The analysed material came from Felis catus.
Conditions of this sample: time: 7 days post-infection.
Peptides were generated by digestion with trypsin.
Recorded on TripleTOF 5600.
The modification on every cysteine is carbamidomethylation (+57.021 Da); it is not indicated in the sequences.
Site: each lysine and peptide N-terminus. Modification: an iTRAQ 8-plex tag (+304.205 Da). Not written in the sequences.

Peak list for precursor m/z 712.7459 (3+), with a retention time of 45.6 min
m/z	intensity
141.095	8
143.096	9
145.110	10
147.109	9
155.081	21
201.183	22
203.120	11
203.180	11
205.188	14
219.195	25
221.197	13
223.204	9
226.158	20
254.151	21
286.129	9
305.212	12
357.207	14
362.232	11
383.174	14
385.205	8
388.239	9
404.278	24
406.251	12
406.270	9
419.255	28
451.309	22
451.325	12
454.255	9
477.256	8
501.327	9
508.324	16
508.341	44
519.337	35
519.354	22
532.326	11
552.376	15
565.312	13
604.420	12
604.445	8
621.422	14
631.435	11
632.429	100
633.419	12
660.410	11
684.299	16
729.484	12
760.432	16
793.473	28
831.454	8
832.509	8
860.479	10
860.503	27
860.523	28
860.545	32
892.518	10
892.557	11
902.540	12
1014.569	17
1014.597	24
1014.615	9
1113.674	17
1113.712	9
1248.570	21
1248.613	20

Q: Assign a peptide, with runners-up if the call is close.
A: TLLPMPGVMVGDIGK
Confidence: 0.99

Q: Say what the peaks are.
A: y1 +K at 451.325, y2 +G at 508.341, y3 +I at 621.422, y5 +GD at 793.473, y6 +V at 892.557, b2 +TL at 519.337, b3 +L at 632.429, b4 +P at 729.484, b5 +M at 860.523, b7 +PG at 1014.597, b8 +V at 1113.674, y5-H2O^2 at 388.239, b2-H2O at 501.327, a3 at 604.445, PGV internal at 254.151, PMPG internal at 383.174, tag ion at 305.212

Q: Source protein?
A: Acyl-coenzyme A oxidase (ACOX3, A0ABI7Z2U2), residues 235 to 249.

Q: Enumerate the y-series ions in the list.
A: y1, y2, y3, y5 and y6.

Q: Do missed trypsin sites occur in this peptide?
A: None.